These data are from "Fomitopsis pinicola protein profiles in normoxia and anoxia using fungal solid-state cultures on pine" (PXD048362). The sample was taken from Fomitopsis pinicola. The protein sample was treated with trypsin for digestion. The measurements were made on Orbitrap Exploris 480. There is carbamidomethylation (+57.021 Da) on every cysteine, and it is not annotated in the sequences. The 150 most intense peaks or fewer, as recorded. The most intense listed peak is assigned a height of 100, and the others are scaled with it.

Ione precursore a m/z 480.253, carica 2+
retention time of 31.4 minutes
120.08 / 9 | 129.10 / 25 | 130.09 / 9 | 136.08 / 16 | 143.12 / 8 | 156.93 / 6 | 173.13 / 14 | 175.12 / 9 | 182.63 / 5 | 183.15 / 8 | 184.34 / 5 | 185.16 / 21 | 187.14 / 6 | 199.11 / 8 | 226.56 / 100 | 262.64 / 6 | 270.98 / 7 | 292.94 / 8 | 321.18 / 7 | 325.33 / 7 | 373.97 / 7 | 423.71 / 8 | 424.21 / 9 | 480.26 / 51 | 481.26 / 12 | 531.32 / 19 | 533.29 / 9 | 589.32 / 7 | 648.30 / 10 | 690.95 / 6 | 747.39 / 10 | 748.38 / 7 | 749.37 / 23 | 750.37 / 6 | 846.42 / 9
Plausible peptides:
1. LPTDVVCR | high, 99%
Formula: C40H70N12O13S; Cleavages seen: 5 of 7; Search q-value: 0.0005; Protein match: BTB domain-containing protein (FOMPIDRAFT_1047392, S8FXR5); Neutral mass: 958.491 Da
Fragment annotation: precursor 2+ = 480.26, y6 = 749.37, y5 = 648.30, y7 = 846.42, y4 = 533.29, y1 = 175.12, a2 = 183.15, y7 2+ = 423.71, y6 isotope = 750.37